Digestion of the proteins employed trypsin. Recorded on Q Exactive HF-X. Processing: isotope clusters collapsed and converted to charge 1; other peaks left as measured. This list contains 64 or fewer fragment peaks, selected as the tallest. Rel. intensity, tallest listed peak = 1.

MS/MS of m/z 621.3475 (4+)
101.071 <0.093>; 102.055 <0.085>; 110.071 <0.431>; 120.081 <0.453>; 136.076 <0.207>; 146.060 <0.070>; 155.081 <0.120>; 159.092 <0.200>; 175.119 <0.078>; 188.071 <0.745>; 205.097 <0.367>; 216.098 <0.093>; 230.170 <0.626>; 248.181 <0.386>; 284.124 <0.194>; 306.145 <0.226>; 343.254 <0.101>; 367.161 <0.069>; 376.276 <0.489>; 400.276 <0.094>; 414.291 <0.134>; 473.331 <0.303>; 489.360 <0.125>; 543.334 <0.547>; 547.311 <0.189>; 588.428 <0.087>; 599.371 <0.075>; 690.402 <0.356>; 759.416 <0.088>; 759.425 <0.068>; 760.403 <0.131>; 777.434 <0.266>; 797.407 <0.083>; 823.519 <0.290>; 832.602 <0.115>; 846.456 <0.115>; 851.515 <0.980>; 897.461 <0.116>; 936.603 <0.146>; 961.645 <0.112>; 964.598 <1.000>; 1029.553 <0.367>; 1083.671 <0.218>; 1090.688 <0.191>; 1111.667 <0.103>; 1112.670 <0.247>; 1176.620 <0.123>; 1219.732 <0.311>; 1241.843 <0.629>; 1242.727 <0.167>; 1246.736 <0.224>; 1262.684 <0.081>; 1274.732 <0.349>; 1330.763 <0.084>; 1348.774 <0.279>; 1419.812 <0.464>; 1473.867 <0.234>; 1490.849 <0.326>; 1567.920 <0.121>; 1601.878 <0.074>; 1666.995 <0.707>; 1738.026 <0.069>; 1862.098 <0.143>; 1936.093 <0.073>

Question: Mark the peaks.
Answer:
376.276  y1 +K(tmt)
832.602  y3 +K(tmt)V
961.645  y4 +E
1090.688  y5 +E
1219.732  y6 +E
1348.774  y7 +E
1419.812  y8 +A
1490.849  y9 +A
343.254  b1 +(tmt)-L
414.291  b2 +A
543.334  b3 +E
690.402  b4 +F
777.434  b5 +S
1330.763  y7-18
1601.878  y10-17
759.425  b5-18
846.456  b6-18
101.071  Q immonium
102.055  E immonium
120.081  F immonium
230.170  tag ion

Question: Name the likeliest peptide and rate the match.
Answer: (tmt)-LAEFSSQAAEEEEK(tmt)VK(tmt) - 99%

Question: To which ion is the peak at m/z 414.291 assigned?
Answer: m/z 414.291 is identified as b2, representing the first 2 residues (LA), charge 1+.

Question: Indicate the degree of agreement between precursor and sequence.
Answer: Theory gives m/z 621.3466; the error is then +1.5 ppm.

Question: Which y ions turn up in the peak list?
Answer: y1, y3, y4, y5, y6, y7, y8 and y9.